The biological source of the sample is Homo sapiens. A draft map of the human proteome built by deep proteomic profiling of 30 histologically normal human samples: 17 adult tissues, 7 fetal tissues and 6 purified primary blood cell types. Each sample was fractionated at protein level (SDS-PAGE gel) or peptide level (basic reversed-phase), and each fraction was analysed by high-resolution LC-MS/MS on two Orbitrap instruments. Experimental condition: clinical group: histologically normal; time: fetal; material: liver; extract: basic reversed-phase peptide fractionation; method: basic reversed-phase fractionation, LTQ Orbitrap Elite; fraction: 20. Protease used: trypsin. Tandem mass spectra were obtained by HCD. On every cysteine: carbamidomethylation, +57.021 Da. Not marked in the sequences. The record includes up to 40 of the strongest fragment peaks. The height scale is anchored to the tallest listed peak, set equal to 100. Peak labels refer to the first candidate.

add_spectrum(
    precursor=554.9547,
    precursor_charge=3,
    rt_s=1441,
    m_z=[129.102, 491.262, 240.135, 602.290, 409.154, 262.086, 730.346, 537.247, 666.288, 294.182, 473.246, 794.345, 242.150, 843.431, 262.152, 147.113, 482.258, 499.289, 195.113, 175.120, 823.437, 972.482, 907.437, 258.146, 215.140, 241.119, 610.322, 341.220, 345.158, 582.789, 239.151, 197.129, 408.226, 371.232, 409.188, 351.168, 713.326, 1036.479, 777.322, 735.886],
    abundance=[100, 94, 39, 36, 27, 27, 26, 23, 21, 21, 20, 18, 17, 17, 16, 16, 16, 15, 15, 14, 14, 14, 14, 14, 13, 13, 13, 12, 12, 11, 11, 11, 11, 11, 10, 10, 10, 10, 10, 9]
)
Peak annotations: {"y1 +R": 175.12, "y2 +S": 262.15, "y3 +M[+15.9949]": 409.19, "y4 +Q": 537.25, "y5 +E": 666.29, "y6 +Q": 794.35, "y7 +L": 907.44, "y8 +E": 1036.48, "y9++ +K": 582.79, "b2 +KE": 258.15, "b3 +L": 371.23, "b4 +Q": 499.29, "y4-CH4SO": 473.25, "y5-CH4SO": 602.29, "y6-CH4SO": 730.35, "y6-NH3": 777.32, "y7-CH4SO": 843.43, "y8-CH4SO": 972.48, "b2-H2O": 240.14, "b2-NH3": 241.12, "b4-NH3": 482.26}
Match: KELQKELQEQM[+15.9949]SR, very strong
Formula: C68H119N21O25S; Calculated monoisotopic mass: 1661.8407 Da; Explained intensity: 45%; Bonds covered: 11 of 12; From protein: eIF5-mimic protein 2 (BZW1, Q7L1Q6); Protein positions: 255-267; Protein's organism: Homo sapiens; Measured neutral mass: 1661.842 Da